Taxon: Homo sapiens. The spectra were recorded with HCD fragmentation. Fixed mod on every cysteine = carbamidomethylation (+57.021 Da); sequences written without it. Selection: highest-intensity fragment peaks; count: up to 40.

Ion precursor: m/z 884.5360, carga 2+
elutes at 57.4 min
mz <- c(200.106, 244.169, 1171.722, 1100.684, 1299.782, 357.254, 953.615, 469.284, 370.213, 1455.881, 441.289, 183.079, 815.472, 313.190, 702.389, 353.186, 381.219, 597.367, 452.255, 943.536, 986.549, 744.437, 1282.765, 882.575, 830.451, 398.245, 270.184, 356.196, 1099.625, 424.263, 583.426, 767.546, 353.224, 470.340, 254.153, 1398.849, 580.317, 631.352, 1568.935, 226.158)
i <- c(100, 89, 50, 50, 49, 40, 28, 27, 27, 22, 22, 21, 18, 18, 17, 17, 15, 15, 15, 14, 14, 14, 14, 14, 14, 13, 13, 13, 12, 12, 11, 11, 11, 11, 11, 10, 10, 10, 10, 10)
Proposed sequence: unassigned